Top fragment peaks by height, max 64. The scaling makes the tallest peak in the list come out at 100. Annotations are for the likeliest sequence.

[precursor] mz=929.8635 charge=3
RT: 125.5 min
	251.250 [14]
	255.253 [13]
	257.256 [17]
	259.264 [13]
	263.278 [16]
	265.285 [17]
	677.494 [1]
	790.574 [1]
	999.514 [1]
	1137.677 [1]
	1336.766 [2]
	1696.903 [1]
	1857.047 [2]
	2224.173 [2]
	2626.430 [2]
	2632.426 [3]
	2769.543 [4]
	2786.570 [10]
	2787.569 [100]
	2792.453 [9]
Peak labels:
- 677.494: y3 +IIK[TMTpro]
- 790.574: y4 +L
- 1137.677: b5
- 1336.766: b7 +AQ
- 1696.903: b10 +SLC[Carbamidomethyl]
- 999.514: b13++ +GED
- 2224.173: b15 +LI
- 2787.569: prec
Shortlist:
#1 [TMTpro]-ADDK[TMTpro]VAQSLC[Carbamidomethyl]GEDLIIK[TMTpro]: 90%
Mods: a TMTpro tag on the N-terminus, a TMTpro tag on K4, carbamidomethylation on C10 and a TMTpro tag on K17; Molecular formula: C103[13C]21H210N24[15N]6O38S; Monoisotopic mass: 2786.5670 Da; Precursor error: +0.6 ppm; Cleavages seen: 6 of 16; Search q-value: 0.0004; Precursor neutral mass: 2786.569 Da; Residues the ladder does not order: A1-V5, A6-Q7, S8-C10, G11-D13, I16-K17

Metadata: Sample: Cricetulus griseus. Sample details: run type: fraction series; strain: CHO-K1 GS; material: cells; extract: tryptic peptides, high pH reversed-phase fraction; fraction: fraction 3. Cleaved with trypsin. MS used: timsTOF Pro.